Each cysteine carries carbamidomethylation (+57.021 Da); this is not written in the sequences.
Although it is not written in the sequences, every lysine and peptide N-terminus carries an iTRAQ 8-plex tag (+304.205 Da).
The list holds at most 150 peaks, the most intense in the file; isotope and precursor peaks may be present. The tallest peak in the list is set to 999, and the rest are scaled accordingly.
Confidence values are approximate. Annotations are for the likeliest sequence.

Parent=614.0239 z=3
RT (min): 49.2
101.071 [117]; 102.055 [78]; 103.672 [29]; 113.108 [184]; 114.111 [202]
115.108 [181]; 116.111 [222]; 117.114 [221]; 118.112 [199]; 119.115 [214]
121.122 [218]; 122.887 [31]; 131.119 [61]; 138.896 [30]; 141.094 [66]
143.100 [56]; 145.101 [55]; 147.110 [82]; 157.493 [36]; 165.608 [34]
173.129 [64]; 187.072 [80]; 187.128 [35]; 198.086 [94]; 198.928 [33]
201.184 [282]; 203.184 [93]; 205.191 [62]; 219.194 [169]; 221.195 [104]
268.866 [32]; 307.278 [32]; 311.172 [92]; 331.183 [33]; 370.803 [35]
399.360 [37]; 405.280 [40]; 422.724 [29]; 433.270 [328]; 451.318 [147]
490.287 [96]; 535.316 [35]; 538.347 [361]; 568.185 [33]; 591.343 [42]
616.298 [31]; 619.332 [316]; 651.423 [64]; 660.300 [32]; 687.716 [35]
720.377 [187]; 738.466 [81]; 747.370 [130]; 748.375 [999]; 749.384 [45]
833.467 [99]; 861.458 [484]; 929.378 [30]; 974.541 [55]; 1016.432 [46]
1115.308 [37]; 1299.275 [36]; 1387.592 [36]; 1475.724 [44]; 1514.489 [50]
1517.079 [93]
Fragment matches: [(451.318, "y1"), (538.347, "y2"), (738.466, "y4"), (433.270, "b1"), (490.287, "b2"), (619.332, "b3"), (748.375, "b4"), (861.458, "b5"), (974.541, "b6"), (591.343, "a3"), (720.377, "a4"), (833.467, "a5"), (187.072, "int. GE"), (101.071, "imm. Q"), (102.055, "imm. E"), (113.108, "reporter ion"), (114.111, "reporter ion"), (115.108, "reporter ion"), (116.111, "reporter ion"), (117.114, "reporter ion"), (118.112, "reporter ion"), (119.115, "reporter ion"), (121.122, "reporter ion"), (749.384, "b4 isotope")]
Match: QGEELLQSLSK
Certainty: almost certain, 99%
Mods: only the fixed ones; Formula: C66[13C]14H138N20[15N]2O26; Calculated monoisotopic mass: 1839.0563 Da; Neutral mass: 1839.050 Da

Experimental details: The sample originates from Rattus rattus. Sample details: material: INS-1E insulinoma cells; strain: INS-1E. Digestion protease: trypsin. Fragmentation: HCD; instrument: LTQ Orbitrap Velos.